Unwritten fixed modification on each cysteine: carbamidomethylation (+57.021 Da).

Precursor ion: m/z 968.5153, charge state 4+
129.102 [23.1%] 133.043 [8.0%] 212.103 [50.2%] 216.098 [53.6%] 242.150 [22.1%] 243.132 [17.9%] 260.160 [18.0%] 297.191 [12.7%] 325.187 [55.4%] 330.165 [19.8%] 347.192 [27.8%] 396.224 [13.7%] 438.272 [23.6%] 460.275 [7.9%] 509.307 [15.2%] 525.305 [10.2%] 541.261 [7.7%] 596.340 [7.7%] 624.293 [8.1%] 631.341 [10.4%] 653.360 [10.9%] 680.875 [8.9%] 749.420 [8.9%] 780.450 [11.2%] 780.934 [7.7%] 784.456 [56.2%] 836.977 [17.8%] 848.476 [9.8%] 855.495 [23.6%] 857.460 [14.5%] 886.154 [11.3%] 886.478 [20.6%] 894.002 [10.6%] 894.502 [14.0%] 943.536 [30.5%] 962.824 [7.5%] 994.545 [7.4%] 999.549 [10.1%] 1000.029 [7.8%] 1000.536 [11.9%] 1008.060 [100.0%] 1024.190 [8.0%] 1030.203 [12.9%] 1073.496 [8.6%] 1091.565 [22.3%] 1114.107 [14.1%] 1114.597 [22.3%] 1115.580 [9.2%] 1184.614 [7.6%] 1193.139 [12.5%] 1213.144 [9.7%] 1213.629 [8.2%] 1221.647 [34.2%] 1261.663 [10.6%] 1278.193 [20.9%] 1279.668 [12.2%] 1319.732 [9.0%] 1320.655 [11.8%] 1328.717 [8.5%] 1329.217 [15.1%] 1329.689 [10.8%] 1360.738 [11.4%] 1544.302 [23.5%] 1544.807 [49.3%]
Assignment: KRFSMVVQDGIVKALNVEPDGTGLTCSLAPNIISQL - 99%
Mods: only the fixed ones; Chemical formula: C169H284N46O53S2; Monoisotopic mass: 3870.0383 Da; Precursor mass error: -1.6 ppm; Intensity explained: 79%; Bonds covered: 20 of 35; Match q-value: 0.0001; Measured neutral mass: 3870.032 Da; Order not fixed by the main ion series: K1-V6, Q8-D9, G10-I11, K13-A14, P19-D20, G21-T22, C26-L28, P30-I32, Q35-L36
Peaks accounted for: y2 260.160, y3 347.192, y4 460.275, y7 784.456, y8 855.495, b6 749.420, b7 848.476, b9 1091.565, b11 1261.663, b11++ 631.341, b12 1360.738, b12++ 680.875, b14++ 780.450, b15++ 836.977, b16++ 894.002, b16+++ 596.340, b17++ 943.536, b18++ 1008.060, b20++ 1114.107, b22++ 1193.139, b23++ 1221.647, b24++ 1278.193, b25++ 1328.717, b25+++ 886.154, b29++ 1544.302, y2-H2O 242.150, y2-NH3 243.132, y3-NH3 330.165, b18-NH3++ 999.549, b22-NH3++ 1184.614, b23-NH3++ 1213.144, int(PN) 212.103, int(SQ) 216.098, int(PNI) 325.187, int(LAPN) 396.224, int(PNII) 438.272, int(PNIIS) 525.305, int(PDGTGL) 541.261, int(PNIISQ) 653.360, imm. C(cam) 133.043, b16++ 13C 894.502, b25++ 13C 1329.217, b29++ 13C 1544.807

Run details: Sample species: Homo sapiens. Sample details: material: frontal cortex; clinical group: Alzheimer's disease. Digestion was done with Lys-N. How were the spectra acquired? On Orbitrap Eclipse, using HCD.